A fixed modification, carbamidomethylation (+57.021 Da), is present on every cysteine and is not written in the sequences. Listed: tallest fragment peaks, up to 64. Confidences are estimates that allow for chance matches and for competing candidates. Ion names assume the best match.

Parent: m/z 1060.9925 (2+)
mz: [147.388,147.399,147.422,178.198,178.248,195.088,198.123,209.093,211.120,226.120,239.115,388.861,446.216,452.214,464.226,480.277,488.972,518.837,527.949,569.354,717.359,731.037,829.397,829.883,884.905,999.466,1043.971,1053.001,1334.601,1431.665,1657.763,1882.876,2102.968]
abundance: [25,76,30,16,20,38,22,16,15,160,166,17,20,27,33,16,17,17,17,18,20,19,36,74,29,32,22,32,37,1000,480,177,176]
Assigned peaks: 999.466 = y8 | 1334.601 = y11 +PTH | 1431.665 = y12 +P | 1657.763 = y14 +PE | 829.397 = y14++ | 1882.876 = y16 +PQ | 239.115 = b2 +HT | 464.226 = b4 +PQ | 884.905 = y15-NH3++ | 446.216 = b4-H2O | 211.120 = a2 | 198.123 = internal PQ-CO | 226.120 = internal PQ | 452.214 = internal PQPE
Proposed sequence: HTPQPEPPTHSFAEEFNR
Probability: 0.90
Mods: none | Molecular formula: C94H133N27O30 | Precursor mass error: -0.3 ppm | Share of listed intensity explained: 77% | Bonds covered: 5 of 17 | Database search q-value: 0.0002 | From protein: Eukaryotic translation initiation factor 4 gamma 3 isoform X1 (LOC113495640, A0A7E5VPR5) | Taxon: Trichoplusia ni | Precursor neutral mass: 2119.970 Da | Residues whose order the peaks leave open: H1-T2, P3-Q4, P5-E6, P8-H10, S11-R18

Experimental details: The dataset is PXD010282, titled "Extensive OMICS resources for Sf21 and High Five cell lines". Organisms in this study: Spodoptera frugiperda and Trichoplusia ni. Experimental condition: strain: High Five; material: cells; extract: tryptic peptides, high pH reversed-phase prefractionated; method: MaxQuant Andromeda peak list, HCD FTMS. Digestion: trypsin. The software merged each recognised isotope cluster into one peak at charge 1.